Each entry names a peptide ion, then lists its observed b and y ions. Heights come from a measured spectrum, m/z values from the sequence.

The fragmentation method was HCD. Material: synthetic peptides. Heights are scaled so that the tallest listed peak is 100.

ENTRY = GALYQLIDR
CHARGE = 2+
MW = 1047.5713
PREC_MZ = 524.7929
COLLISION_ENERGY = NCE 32
mass/charge	intensity	label
129.066	7.0	b2+
175.119	29.0	y1+
242.150	43.0	b3+
290.146	16.0	y2+
322.690	3.0	y5++
403.230	31.0	y3+
404.222	11.0	y6++
405.213	12.0	b4+
460.764	3.0	y7++
496.282	2.0	y8++
516.314	66.0	y4+
533.272	2.0	b5+
644.373	96.0	y5+
646.356	2.0	b6+
807.436	100.0	y6+
920.520	16.0	y7+

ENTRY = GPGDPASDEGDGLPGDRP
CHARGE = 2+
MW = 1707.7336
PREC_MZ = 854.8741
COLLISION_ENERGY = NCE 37
mass/charge	intensity	label
116.071	6.0	y1+
155.081	34.0	b2+
212.103	35.0	b3+
272.172	60.0	y2+
327.130	69.0	b4+
424.183	6.0	b5+
444.220	14.0	y4+
495.220	11.0	b6+
541.273	100.0	y5+
582.252	3.0	b7+
654.357	8.0	y6+
691.813	13.0	y14++
711.378	95.0	y7+
826.405	6.0	y8+
883.427	44.0	y9+
1012.469	43.0	y10+
1127.496	21.0	y11+
1214.528	46.0	y12+
1285.566	31.0	y13+
1382.618	62.0	y14+

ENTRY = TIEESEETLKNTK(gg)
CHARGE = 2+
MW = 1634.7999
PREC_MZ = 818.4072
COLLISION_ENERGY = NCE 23
mass/charge	intensity	label
215.139	49.0	b2+
261.156	69.0	y1+
362.203	37.0	y2+
473.224	22.0	b4+
476.246	43.0	y3+
604.341	68.0	y4+
711.341	100.0	y11++
717.425	37.0	y5+
947.516	43.0	y7+
1032.473	29.0	b9+
1076.558	33.0	y8+
1163.590	52.0	y9+
1274.611	29.0	b11+
1375.659	42.0	b12+
1421.675	43.0	y11+

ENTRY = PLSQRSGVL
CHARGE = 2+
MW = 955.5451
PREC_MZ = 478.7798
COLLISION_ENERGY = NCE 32
mass/charge	intensity	label
132.102	7.0	y1+
211.144	13.0	b2+
298.176	2.0	b3+
363.698	5.0	b7++
413.233	6.0	b8++
531.325	3.0	y5+
582.336	1.0	b5+
659.383	6.0	y6+
726.389	9.0	b7+
746.416	100.0	y7+
825.458	7.0	b8+
859.500	47.0	y8+

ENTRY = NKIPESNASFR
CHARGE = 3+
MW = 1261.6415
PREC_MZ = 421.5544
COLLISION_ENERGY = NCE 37
mass/charge	intensity	label
175.119	81.0	y1+
243.145	55.0	b2+
322.187	67.0	y2+
356.229	98.0	b3+
409.219	100.0	y3+
453.282	12.0	b4+
454.217	2.0	y8++
480.257	84.0	y4+
582.325	12.0	b5+
594.299	37.0	y5+
669.357	6.0	b6+
681.331	41.0	y6+
810.374	13.0	y7+
907.427	8.0	y8+

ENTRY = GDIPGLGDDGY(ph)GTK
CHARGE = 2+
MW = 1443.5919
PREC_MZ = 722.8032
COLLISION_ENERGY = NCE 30
mass/charge	intensity	label
147.113	5.0	y1+
286.140	1.0	b3+
305.182	1.0	y3+
440.214	6.0	b5+
503.200	1.0	y9++
580.237	100.0	y11++
605.233	9.0	y5+
636.779	4.0	y12++
720.260	6.0	y6+
835.287	2.0	y7+
892.308	20.0	y8+
1005.392	5.0	y9+
1062.414	13.0	y10+
1159.467	20.0	y11+